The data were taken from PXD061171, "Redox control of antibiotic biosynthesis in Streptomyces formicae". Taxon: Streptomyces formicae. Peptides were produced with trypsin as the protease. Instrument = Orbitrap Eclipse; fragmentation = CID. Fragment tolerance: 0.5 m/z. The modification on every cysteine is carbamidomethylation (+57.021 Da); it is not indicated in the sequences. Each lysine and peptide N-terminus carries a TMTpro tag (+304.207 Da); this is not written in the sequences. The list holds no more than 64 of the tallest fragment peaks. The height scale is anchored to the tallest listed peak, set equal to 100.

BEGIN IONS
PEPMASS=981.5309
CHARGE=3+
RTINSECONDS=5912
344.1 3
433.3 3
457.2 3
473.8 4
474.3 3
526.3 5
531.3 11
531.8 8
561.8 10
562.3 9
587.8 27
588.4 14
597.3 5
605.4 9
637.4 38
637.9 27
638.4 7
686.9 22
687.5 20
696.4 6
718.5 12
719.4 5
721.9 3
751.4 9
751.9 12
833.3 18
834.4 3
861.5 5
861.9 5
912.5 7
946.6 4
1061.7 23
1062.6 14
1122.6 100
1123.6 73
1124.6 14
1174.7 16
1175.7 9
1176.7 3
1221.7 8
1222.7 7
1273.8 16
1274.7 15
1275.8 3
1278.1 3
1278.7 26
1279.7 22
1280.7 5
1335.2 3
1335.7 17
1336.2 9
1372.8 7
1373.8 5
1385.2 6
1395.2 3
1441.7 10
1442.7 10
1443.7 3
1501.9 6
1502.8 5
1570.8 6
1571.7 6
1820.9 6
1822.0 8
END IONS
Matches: {"QTAIDLDIVVEYGVPITDVAHDVR": 0.99}
Elemental formula: C125[13C]7H213N31[15N]2O42; Calculated monoisotopic mass: 2941.5721 Da; Mass error: -0.4 ppm; Share of listed intensity explained: 79%; Cleavages seen: 18 of 23; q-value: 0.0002; Protein match: Alkaline shock protein 23 (KY5_6522c, A0A291QIA6); Position in protein: 108-131; Organism: Streptomyces formicae; Neutral mass: 2941.571 Da; Order not fixed by the main ion series: T2-A3, D5-L6, P15-I16, T17-D18, H21-D22
Ion assignments: 1122.6 y10+, 1123.6 y10+ M+1, 637.4 b9++, 587.8 b8++, 1278.7 y12+, 1061.7 b7+, 1279.7 y12+ M+1, 686.9 b10++, 833.3 b12++ or b5+, 1335.7 b22++, 1273.8 b9+, 1174.7 b8+, 1274.7 b9+ M+1, 1062.6 b7+ M+1, 588.4 b3-NH3+, 718.5 b4+, 531.3 b7++, 561.8 y10++, 1441.7 y13+, 1442.7 y13+ M+1, 605.4 b3+, 1175.7 b8+ M+1, 1221.7 y11+, 1372.8 b10+, 912.5 y8+, 1222.7 y11+ M+1, 1570.8 y14+, 1385.2 b23++, 1820.9 b14+, 696.4 y6+, 1501.9 b11+, 1571.7 y14+ M+1, 597.3 y5+, 861.9 b13++, 526.3 y4+, 1373.8 b10+ M+1, 719.4 b4+ M+1, 1502.8 b11+ M+1, 473.8 b6++, 946.6 b6+, 433.3 b1+